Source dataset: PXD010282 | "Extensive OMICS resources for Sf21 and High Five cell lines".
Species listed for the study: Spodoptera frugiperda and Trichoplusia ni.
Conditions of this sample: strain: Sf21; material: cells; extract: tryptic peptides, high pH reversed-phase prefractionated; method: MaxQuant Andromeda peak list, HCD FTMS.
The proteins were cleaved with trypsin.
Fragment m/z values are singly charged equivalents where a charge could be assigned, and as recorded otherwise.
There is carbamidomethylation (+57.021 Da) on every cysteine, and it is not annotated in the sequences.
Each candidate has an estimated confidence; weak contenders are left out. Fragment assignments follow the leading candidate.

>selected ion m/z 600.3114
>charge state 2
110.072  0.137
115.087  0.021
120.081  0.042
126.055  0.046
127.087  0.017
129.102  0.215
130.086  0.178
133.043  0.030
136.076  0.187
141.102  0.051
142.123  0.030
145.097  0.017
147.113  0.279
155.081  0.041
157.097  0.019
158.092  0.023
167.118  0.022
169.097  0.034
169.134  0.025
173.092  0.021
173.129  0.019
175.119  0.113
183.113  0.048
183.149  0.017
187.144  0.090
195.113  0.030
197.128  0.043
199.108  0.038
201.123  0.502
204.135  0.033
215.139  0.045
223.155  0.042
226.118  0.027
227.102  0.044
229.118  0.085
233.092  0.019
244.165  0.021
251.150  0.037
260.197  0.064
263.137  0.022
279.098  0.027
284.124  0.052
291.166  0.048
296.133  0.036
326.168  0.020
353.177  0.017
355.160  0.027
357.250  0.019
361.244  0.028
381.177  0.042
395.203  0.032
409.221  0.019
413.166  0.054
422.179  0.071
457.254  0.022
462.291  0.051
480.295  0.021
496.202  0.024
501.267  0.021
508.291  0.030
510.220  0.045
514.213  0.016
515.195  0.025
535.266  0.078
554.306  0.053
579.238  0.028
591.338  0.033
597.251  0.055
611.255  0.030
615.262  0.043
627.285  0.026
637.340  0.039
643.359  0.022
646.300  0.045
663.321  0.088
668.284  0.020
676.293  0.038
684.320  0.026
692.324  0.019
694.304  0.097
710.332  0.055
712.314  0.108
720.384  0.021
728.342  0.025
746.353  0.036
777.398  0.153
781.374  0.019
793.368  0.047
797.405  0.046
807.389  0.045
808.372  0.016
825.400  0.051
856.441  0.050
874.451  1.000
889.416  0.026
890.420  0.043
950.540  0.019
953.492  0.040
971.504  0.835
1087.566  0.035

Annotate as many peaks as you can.
- y1, 147.113
- y2, 260.197
- y3, 361.244
- y4, 462.291
- y5, 591.338
- y6, 720.384
- y7, 777.398
- y8, 874.451
- y9, 971.504
- b2, 229.118
- b3, 326.168
- y1-H2O, 129.102
- y1-NH3, 130.086
- y8-H2O, 856.441
- y9-H2O, 953.492
- a2, 201.123
- int(PG-CO), 127.087
- int(PG), 155.081
- int(PP-CO), 167.118
- int(TI-CO), 187.144
- int(PP), 195.113
- int(TI-H2O), 197.128
- int(TI), 215.139
- int(PGE), 284.124
- int(PPGE), 381.177
- int(PGEE), 413.166
- int(PPGEE), 510.220
- int(PGEET), 514.213
- int(PGEETT), 615.262

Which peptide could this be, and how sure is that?
DLPPGEETTIK
Assignment confidence: 0.99

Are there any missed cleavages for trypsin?
No missed sites.